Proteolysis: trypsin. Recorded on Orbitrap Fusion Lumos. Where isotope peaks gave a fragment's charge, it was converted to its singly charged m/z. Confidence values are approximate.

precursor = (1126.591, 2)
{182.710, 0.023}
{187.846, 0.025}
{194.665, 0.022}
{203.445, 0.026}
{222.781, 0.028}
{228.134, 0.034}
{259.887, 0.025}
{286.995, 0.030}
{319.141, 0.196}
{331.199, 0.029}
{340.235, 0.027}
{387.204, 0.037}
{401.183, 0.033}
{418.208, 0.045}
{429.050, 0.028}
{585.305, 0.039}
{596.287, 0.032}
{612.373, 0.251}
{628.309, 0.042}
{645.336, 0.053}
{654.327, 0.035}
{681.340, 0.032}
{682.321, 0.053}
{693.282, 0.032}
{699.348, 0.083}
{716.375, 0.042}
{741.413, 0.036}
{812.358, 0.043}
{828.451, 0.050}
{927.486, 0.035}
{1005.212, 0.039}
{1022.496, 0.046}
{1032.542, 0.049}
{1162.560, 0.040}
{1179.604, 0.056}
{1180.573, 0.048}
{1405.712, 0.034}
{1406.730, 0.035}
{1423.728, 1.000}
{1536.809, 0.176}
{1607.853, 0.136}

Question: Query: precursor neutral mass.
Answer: A neutral mass of 2251.167 Da follows from (m/z − 1.00728) × 2.

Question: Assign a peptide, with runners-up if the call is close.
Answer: NGFVNLALPFFGFSEPIASPK
Conf.: 99%
Also possible: none found

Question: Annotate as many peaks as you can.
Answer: y13 = 1423.728 | y6 = 612.373 | b3 = 319.141 | y14 = 1536.809 | y15 = 1607.853 | b7-NH3 = 699.348 | y11 = 1179.604 | b6 = 645.336 | y8 = 828.451 | y10 = 1032.542 | b4 = 418.208 | b6-NH3 = 628.309 | b7 = 716.375 | y7 = 741.413 | b13-H2O = 1406.730 | internal NL = 228.134 | y13-H2O = 1405.712 | b4-NH3 = 401.183 | internal PFFGF = 596.287 | y3 = 331.199

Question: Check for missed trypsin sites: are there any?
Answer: There are none.

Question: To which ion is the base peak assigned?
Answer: It is y13 at m/z 1423.728: the last 13 residues (PFFGFSEPIASPK), charge 1+.